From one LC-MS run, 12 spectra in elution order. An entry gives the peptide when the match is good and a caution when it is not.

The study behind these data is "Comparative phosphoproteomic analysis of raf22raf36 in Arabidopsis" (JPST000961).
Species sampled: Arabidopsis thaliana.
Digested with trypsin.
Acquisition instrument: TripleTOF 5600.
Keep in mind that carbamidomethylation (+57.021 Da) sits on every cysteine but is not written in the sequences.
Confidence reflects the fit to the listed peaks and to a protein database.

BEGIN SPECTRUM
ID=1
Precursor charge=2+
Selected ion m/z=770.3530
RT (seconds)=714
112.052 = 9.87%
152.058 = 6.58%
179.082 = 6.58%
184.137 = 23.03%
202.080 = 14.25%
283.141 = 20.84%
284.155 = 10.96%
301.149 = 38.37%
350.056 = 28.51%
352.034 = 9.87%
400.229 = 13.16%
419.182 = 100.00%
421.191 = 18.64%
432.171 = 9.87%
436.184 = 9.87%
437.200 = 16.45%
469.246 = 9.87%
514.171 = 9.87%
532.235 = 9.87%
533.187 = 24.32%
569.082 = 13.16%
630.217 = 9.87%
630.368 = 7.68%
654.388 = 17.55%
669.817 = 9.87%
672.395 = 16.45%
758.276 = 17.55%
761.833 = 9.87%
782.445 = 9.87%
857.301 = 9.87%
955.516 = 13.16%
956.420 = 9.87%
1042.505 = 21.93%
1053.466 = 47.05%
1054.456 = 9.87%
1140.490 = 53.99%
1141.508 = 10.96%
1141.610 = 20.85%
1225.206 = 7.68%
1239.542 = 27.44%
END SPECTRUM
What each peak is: 1140.49 [y12], 1053.47 [y11], 301.15 [b3], 1239.54 [y13], 1042.51 [y12-H3PO4], 283.14 [b3-H2O], 758.28 [y8], 202.08 [b2], 469.25 [b5-H2O], 532.24 [y6-H3PO4], 630.22 [y6], 669.82 [y14^2+], 761.83 [prec-NH3^2+], 782.45 [b8], 956.42 [y10]
Candidate: NSVVSPVVGAGGDSS[+79.9663]K
Confidence in the match: 0.60
Runners-up: NSVVSPVVGAGGDS[+79.9663]SK (0.30)
Too few site-determining ions to place the modification firmly.
Observed mass: 1538.691 Da

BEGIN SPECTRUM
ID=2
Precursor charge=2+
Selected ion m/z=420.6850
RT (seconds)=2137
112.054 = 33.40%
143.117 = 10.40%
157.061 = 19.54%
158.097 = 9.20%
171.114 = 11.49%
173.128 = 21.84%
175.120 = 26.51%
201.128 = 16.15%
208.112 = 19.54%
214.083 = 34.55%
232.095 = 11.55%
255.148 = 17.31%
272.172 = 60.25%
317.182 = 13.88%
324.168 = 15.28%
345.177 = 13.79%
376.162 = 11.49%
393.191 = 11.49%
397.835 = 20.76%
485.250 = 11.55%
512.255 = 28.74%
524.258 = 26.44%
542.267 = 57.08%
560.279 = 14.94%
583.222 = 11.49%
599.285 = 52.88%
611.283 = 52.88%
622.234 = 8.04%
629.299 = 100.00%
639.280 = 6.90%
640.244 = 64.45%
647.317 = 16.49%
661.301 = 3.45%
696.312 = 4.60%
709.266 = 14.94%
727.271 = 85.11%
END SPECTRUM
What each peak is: 629.30 [y7-H3PO4], 727.27 [y7], 640.24 [y6], 272.17 [y2], 542.27 [y6-H3PO4], 175.12 [y1], 173.13 [a2], 255.15 [y2-NH3], 709.27 [y7-H2O], 485.25 [y5-H3PO4], 583.22 [y5], 622.23 [y6-H2O]
Candidate: ISGGSS[+79.9663]PR
Confidence in the match: 0.90
Runners-up: ISGGS[+79.9663]SPR (0.10)
Too few site-determining ions to place the modification firmly.
Mods: phosphorylation on S6
Formula: C30H54N11O15P
Observed mass: 839.355 Da

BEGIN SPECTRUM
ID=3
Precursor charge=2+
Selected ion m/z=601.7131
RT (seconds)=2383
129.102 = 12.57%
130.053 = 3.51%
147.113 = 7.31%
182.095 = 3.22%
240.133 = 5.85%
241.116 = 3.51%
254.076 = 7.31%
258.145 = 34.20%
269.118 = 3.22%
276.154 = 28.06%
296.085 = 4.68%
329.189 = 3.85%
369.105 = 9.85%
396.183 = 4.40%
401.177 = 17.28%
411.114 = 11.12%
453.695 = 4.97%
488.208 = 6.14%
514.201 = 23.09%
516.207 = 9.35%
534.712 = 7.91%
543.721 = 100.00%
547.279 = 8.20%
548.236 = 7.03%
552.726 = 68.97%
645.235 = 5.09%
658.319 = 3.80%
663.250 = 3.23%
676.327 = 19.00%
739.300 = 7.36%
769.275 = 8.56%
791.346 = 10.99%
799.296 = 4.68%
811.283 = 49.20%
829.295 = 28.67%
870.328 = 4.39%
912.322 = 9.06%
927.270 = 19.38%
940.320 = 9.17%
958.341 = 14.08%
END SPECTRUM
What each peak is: 552.73 [prec-H3PO4^2+], 258.15 [y2-H2O], 829.30 [b7-H3PO4], 276.15 [y2], 927.27 [b7], 676.33 [y5], 401.18 [internal DER], 958.34 [b8-H3PO4], 129.10 [y1-H2O], 791.35 [y6], 516.21 [internal DDER], 547.28 [y4], 147.11 [y1], 488.21 [y8-H3PO4^2+], 453.70 [y7^2+], 396.18 [y6^2+], 658.32 [y5-H2O]
Candidate: [+42.0106]-SS[+79.9663]DDERDEK
Confidence in the match: 0.85
Runners-up: [+42.0106]-S[+79.9663]SDDERDEK (0.15)
Too few site-determining ions to place the modification firmly.
Mods: acetylation on the N-terminus and phosphorylation on S2
Formula: C42H68N13O26P
Protein match: ERBB-3 BINDING PROTEIN 1 (EBP1, Q96327)
Protein's organism: Arabidopsis thaliana
Observed mass: 1201.412 Da

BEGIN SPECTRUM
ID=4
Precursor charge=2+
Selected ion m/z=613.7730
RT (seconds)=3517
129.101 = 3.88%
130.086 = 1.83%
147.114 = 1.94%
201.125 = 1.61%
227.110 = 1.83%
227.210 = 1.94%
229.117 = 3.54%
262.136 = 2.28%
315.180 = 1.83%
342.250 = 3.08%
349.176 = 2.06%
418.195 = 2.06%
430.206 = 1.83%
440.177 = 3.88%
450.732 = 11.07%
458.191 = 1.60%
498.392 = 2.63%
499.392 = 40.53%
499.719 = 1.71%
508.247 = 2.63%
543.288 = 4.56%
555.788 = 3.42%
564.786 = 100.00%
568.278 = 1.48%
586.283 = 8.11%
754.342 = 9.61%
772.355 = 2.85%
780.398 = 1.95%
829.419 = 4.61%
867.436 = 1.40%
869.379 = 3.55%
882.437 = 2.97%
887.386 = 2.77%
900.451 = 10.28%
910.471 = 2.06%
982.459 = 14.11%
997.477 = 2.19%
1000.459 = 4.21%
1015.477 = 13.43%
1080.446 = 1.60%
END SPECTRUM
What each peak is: 564.79 [prec-H3PO4^2+], 982.46 [b10-H3PO4], 1015.48 [y10-H3PO4], 450.73 [y9-H3PO4^2+], 900.45 [y9-H3PO4], 586.28 [y6-H3PO4], 829.42 [y8-H3PO4], 543.29 [b5], 129.10 [y1-H2O], 229.12 [b2], 508.25 [y10-H3PO4^2+], 262.14 [y2], 349.18 [y3], 418.20 [y4-H3PO4], 780.40 [b8-H3PO4], 147.11 [y1], 130.09 [y1-NH3], 315.18 [internal ASR], 430.21 [internal DASR], 499.72 [y9^2+], 201.13 [a2], 1080.45 [b10], 867.44 [b9-H3PO4]
Candidate: LDASRPAS[+79.9663]SDK
Confidence in the match: 0.90
Runners-up: LDASRPASS[+79.9663]DK (0.05)
Too few site-determining ions to place the modification firmly.
Mods: phosphorylation on S8
Formula: C46H80N15O22P
Observed mass: 1225.531 Da

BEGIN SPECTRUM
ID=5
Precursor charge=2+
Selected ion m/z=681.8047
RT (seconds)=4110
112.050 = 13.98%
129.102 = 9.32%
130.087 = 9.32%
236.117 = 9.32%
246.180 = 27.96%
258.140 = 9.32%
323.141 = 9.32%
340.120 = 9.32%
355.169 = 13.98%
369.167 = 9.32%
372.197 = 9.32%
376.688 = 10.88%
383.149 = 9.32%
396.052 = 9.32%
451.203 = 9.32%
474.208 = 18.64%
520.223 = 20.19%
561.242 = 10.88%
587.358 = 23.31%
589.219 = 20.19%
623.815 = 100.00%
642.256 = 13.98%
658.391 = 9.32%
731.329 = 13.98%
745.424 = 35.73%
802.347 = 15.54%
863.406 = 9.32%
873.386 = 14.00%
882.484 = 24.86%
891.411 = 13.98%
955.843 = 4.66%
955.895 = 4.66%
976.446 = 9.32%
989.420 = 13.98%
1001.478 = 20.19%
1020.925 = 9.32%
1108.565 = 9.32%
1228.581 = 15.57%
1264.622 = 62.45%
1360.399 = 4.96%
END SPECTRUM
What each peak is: 745.42 [y8], 246.18 [y2], 882.48 [y9], 587.36 [y6], 520.22 [b5-H3PO4], 891.41 [b10-H3PO4], 129.10 [y1-H2O], 130.09 [y1-NH3], 383.15 [b4-H3PO4], 658.39 [y7], 1108.57 [y11]
Candidate: SS[+79.9663]PEHSAAAAQVK
Confidence in the match: 0.55
Runners-up: S[+79.9663]SPEHSAAAAQVK (0.45)
Too few site-determining ions to place the modification firmly.
Observed mass: 1361.595 Da

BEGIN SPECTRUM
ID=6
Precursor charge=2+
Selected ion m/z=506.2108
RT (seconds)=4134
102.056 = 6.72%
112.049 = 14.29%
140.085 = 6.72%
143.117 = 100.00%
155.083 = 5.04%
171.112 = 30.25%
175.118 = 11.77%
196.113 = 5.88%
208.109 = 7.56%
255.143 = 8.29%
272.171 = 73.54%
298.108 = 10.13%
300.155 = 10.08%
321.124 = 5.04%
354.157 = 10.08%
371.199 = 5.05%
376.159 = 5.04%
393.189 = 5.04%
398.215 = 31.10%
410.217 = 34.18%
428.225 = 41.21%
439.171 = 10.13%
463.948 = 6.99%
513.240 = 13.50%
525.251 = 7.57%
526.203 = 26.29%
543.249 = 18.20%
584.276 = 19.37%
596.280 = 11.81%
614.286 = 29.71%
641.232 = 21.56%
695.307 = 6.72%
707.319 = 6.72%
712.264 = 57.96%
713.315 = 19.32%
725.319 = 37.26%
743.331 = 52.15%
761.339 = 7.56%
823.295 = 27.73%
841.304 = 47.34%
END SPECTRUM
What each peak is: 143.12 [a2], 272.17 [y2], 712.26 [y6], 743.33 [y7-H3PO4], 841.30 [y7], 428.23 [y4-H3PO4], 171.11 [b2], 614.29 [y6-H3PO4], 823.30 [y7-H2O], 526.20 [y4], 641.23 [y5], 543.25 [y5-H3PO4], 175.12 [y1], 439.17 [y3], 300.16 [b3], 255.14 [y2-NH3], 102.06 [immonium E], 371.20 [b4], 321.12 [y5^2+]
Candidate: GIEADSS[+79.9663]PR
Confidence in the match: 0.98
Runners-up: none found
Mods: phosphorylation on S7
Formula: C37H63N12O19P
Observed mass: 1010.407 Da

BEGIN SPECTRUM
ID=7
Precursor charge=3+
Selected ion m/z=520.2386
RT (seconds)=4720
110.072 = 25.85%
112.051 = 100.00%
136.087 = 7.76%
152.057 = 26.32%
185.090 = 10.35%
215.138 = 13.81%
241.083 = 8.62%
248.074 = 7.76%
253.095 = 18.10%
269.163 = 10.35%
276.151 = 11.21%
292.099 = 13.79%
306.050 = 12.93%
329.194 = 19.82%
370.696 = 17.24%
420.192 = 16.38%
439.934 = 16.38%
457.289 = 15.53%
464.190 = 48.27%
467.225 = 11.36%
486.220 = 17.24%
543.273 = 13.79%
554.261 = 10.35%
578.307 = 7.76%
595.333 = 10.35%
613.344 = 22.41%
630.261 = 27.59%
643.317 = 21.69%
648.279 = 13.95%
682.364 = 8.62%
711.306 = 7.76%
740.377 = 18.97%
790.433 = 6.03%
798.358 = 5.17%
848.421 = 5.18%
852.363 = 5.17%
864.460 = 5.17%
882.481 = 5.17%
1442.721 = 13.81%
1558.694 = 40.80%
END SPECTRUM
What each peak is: 464.19 [b5], 630.26 [b7-H2O], 110.07 [immonium H], 613.34 [y6-H3PO4], 253.10 [b2], 457.29 [y4], 648.28 [b7], 292.10 [b3-H2O], 798.36 [y7]
Candidate: HDGPGPSLSSS[+79.9663]PGRK
Confidence in the match: 0.70
Runners-up: HDGPGPSLSS[+79.9663]SPGRK (0.15); another sequence or form (0.15)
Too few site-determining ions to place the modification firmly.
Observed mass: 1557.694 Da

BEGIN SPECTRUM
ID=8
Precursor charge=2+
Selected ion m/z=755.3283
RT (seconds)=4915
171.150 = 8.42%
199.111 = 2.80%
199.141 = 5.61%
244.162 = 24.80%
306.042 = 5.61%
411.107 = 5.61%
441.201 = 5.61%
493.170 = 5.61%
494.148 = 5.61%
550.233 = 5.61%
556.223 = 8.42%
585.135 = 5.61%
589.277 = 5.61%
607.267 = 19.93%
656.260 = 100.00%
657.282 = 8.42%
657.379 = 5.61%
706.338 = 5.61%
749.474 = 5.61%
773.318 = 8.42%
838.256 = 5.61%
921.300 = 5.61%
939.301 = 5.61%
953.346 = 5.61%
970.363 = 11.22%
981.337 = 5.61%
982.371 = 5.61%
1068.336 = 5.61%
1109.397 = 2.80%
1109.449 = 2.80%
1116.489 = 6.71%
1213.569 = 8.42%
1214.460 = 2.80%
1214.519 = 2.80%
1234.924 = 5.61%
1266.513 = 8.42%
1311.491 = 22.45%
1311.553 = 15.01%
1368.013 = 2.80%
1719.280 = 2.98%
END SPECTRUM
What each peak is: 656.26 [y11^2+], 244.16 [y2], 1311.49 [y11], 607.27 [y11-H3PO4^2+], 171.15 [a2], 773.32 [y7-H3PO4], 1266.51 [b11], 1116.49 [y10-H3PO4], 199.14 [b2], 589.28 [y5], 706.34 [prec-H3PO4^2+], 981.34 [y8-H2O], 1214.46 [y10]
Candidate: VVPTNQDS[+79.9663]DTEPK
Confidence in the match: 0.85
Runners-up: another sequence or form (0.15)
Mods: phosphorylation on S8
Formula: C59H97N16O28P
Observed mass: 1508.642 Da

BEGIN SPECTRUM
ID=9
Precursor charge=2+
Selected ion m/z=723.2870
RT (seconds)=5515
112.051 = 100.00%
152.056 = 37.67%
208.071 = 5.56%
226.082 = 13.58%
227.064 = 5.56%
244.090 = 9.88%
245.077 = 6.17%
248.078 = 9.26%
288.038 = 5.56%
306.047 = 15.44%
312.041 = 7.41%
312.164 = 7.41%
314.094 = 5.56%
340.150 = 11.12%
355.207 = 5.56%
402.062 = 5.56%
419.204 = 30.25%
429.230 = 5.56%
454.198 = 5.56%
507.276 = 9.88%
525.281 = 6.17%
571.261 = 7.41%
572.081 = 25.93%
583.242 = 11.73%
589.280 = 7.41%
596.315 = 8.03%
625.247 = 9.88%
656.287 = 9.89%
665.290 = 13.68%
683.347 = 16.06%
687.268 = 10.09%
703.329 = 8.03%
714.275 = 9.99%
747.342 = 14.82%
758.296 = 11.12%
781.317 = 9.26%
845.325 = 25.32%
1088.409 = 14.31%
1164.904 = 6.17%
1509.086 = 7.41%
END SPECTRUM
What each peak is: 419.20 [y3], 845.33 [y7], 747.34 [y7-H3PO4], 1088.41 [y9], 583.24 [b5-H2O], 340.15 [b3-H2O], 758.30 [y6], 714.28 [prec-H2O^2+], 589.28 [y5-H3PO4], 245.08 [b2], 355.21 [y3-CH4SO], 227.06 [b2-H2O], 454.20 [b4-H2O]
Candidate: EDLNESATS[+79.9663]PM[+15.9949]R
Confidence in the match: 0.85
Runners-up: EDLNESAT[+79.9663]SPM[+15.9949]R (0.15)
Too few site-determining ions to place the modification firmly.
Mods: phosphorylation on S9 and oxidation on M11
Formula: C53H89N16O27PS
Observed mass: 1444.559 Da

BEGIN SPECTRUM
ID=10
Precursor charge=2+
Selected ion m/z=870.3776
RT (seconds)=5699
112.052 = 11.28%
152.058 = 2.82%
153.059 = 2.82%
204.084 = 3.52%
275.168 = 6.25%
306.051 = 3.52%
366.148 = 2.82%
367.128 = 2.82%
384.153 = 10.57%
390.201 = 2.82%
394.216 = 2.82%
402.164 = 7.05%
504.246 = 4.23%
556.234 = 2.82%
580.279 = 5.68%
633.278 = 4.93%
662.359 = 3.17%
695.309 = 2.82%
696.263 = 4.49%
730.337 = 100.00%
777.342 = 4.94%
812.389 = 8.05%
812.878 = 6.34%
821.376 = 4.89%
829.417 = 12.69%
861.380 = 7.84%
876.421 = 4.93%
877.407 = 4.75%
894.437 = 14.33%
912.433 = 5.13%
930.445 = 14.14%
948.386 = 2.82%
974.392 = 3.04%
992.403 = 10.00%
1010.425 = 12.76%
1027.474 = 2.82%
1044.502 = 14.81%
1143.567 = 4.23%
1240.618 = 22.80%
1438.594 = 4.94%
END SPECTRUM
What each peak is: 730.34 [y7], 1240.62 [y12], 1044.50 [y10], 930.45 [y9], 1010.43 [b10], 829.42 [y8], 992.40 [b10-H2O], 812.39 [y8-NH3], 861.38 [prec-H2O^2+], 402.16 [b5-H3PO4], 275.17 [y3], 912.43 [b10-H3PO4], 633.28 [y6], 821.38 [prec-H3PO4^2+], 696.26 [b7], 504.25 [y5], 1143.57 [y11], 390.20 [y4], 1027.47 [y10-NH3]
Candidate: SGSST[+79.9663]PVNTVPENDGAK
Confidence in the match: 0.45
Runners-up: SGSS[+79.9663]TPVNTVPENDGAK (0.30); SGS[+79.9663]STPVNTVPENDGAK (0.10); S[+79.9663]GSSTPVNTVPENDGAK (0.05)
Too few site-determining ions to place the modification firmly.
Observed mass: 1738.741 Da

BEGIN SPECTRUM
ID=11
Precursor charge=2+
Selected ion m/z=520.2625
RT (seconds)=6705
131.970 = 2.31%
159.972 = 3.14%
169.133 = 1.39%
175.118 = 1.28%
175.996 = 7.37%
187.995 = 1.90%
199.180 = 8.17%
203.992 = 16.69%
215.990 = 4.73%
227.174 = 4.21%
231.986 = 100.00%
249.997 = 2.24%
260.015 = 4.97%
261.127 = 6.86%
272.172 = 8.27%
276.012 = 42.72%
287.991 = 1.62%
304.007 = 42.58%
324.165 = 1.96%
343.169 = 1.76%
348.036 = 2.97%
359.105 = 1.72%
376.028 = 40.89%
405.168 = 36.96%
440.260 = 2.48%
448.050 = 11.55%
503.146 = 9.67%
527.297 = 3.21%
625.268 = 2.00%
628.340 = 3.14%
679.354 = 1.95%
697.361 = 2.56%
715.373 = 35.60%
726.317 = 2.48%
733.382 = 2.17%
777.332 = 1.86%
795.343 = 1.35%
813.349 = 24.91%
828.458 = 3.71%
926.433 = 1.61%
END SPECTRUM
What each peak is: 715.37 [y7-H3PO4], 813.35 [y7], 272.17 [y2], 199.18 [a2], 227.17 [b2], 828.46 [y8-H3PO4], 527.30 [y5-H3PO4], 628.34 [y6-H3PO4], 440.26 [y4-H3PO4], 726.32 [y6], 625.27 [y5], 926.43 [y8], 795.34 [y7-H2O], 175.12 [y1]
Candidate: IISTSVS[+79.9663]PR
Confidence in the match: 0.70
Runners-up: IISTS[+79.9663]VSPR (0.25)
Too few site-determining ions to place the modification firmly.
Protein match: (thale cress) hypothetical protein (At1g16520, A0A178W1A5)
Protein's organism: Arabidopsis thaliana
Observed mass: 1038.510 Da

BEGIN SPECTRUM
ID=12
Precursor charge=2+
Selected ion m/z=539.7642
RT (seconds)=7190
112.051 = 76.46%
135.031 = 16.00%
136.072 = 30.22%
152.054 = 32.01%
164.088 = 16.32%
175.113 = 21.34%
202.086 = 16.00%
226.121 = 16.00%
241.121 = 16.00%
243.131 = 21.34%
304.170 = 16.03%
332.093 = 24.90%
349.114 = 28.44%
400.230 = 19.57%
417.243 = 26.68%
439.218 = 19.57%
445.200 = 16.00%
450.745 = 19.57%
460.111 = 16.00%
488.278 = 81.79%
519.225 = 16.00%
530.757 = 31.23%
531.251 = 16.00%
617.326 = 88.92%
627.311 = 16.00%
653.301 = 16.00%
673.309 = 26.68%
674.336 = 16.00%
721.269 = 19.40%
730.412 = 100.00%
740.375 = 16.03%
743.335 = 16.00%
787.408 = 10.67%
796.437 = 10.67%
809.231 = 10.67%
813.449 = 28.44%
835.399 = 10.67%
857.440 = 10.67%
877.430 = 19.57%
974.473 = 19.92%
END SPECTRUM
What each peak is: 730.41 [y6], 617.33 [y5], 488.28 [y4], 530.76 [prec-H2O^2+], 349.11 [b3], 417.24 [y3], 332.09 [b3-NH3], 243.13 [internal LE], 439.22 [y7^2+], 877.43 [y7], 202.09 [b2], 531.25 [prec-NH3^2+]
Candidate: NSM[+15.9949]LEAIER
Confidence in the match: 0.99
Runners-up: none found
Mods: oxidation on M3
Formula: C43H75N13O17S
Observed mass: 1077.514 Da